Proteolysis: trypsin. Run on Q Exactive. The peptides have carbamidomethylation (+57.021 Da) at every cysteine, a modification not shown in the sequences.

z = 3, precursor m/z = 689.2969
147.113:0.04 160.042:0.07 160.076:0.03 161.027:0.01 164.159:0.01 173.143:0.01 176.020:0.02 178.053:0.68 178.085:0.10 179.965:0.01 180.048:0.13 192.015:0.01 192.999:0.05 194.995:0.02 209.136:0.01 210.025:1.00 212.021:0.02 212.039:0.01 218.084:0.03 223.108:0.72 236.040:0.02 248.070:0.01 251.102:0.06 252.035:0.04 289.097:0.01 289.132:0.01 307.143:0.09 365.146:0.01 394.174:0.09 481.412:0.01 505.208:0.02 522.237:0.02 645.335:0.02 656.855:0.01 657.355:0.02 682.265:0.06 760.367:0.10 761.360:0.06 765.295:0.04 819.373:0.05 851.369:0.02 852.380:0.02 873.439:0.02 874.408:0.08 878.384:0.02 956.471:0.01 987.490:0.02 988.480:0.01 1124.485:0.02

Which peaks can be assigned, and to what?
- 147.113: y1 +K
- 307.143: y2 +C
- 394.174: y3 +S
- 522.237: y4 +Q
- 682.265: y5 +C
- 851.369: y13(2+)
- 251.102: b2 +SY
- 365.146: b3 +N
- 1124.485: b9
- 289.132: y2-18
- 505.208: y4-17
- 878.384: y7-64
- 819.373: y13-64(2+)
- 223.108: a2
- 645.335: int PYRVE
- 760.367: int PYRVED

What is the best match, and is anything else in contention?
#1 SYNPYRVEDIM(ox)CQSCK (very strong)

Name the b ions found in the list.
b2, b3 and b9.